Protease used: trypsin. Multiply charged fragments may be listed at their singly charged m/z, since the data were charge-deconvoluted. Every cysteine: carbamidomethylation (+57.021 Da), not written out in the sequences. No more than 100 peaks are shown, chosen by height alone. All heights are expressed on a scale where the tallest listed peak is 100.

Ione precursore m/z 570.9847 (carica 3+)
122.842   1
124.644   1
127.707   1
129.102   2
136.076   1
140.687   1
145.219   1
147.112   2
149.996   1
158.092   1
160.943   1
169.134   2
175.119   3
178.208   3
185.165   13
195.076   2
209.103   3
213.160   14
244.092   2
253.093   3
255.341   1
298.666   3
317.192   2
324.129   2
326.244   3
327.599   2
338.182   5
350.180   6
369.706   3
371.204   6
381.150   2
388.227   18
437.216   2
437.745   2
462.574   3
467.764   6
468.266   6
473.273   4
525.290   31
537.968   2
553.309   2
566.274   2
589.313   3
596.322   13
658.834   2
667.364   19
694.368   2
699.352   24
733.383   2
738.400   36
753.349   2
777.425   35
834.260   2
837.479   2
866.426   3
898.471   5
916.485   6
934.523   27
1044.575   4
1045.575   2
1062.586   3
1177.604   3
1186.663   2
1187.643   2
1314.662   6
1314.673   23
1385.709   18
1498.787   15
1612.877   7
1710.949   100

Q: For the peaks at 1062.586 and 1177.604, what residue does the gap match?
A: The residue mass of aspartate (D) is 115.027, which matches the gap of 115.018.

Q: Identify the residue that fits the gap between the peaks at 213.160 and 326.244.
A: The gap comes to 113.084. The residue that fits is leucine or isoleucine (L/I), residue mass 113.084.

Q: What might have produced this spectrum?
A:
* VLLAHDQPVAAAHAAAR | very strong

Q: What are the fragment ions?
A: 175.119 [y1+]; 317.192 [y3+]; 388.227 [y4+]; 525.290 [y5+]; 596.322 [y6+]; 298.666 [y6++]; 667.364 [y7+]; 738.400 [y8+]; 369.706 [y8++]; 837.479 [y9+]; 934.523 [y10+]; 467.764 [y10++]; 1062.586 [y11+]; 1177.604 [y12+]; 589.313 [y12++]; 1314.662 [y13+]; 1385.709 [y14+]; 462.574 [y14+++]; 1498.787 [y15+]; 213.160 [b2+]; 326.244 [b3+]; 777.425 [b7+]; 437.745 [b8++]; 1044.575 [b10+]; 1186.663 [b12+]; 158.092 [y1-NH3+]; 371.204 [y4-NH3+]; 185.165 [a2+]; 1710.949 [p+]; 209.103 [AH internal]; 244.092 [DQ internal]; 253.093 [HD internal]; 324.129 [AHD internal]; 381.150 [HDQ internal]; 437.216 [LAHD internal]; 468.266 [y10++ isotope]; 1045.575 [b10+ isotope]